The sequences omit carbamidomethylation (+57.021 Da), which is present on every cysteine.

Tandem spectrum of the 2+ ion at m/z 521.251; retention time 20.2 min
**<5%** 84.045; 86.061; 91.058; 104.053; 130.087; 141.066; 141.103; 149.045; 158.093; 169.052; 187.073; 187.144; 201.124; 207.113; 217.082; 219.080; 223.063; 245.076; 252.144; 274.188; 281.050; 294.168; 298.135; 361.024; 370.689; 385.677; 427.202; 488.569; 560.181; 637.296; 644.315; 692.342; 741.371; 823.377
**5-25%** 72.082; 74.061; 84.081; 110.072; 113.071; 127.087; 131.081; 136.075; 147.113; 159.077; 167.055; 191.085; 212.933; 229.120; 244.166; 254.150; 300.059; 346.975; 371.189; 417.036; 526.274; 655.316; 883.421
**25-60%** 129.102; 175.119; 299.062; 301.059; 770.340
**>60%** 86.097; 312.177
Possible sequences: {"GTIDEVDHR": "99%"}
PTMs: none
Elemental formula: C42H68N14O17
Calculated mass: 1040.4887 Da
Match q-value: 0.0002
Protein match: 26S proteasome non-ATPase regulatory subunit 13 (DPMN_040898, A0A9D4CXK3)
Position in protein: 324-332
Observed mass: 1040.487 Da
Stretches of unproven order: G1-T2
Interpreted peaks:
| m/z | ion |
|---|---|
| 72.08 | V immonium |
| 74.06 | T immonium |
| 84.05 | E-18 immonium |
| 86.10 | L/I immonium |
| 110.07 | H immonium |
| 131.08 | a2 |
| 141.07 | b2-18 |
| 158.09 | y1-17 |
| 159.08 | b2 |
| 175.12 | y1 |
| 201.12 | internal ID-28 |
| 217.08 | internal DE-28 |
| 229.12 | internal ID |
| 244.17 | a3 |
| 245.08 | internal DE |
| 254.15 | b3-18 |
| 294.17 | y2-18 |
| 312.18 | y2 |
| 385.68 | y6^2 |
| 427.20 | y3 |
| 526.27 | y4 |
| 655.32 | y5 |
| 770.34 | y6 |
| 883.42 | y7 |

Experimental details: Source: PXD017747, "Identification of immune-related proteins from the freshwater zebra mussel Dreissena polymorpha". Sample species: Dreissena polymorpha. Proteins were cut into peptides with trypsin. Measurements were performed with Q Exactive HF as the instrument.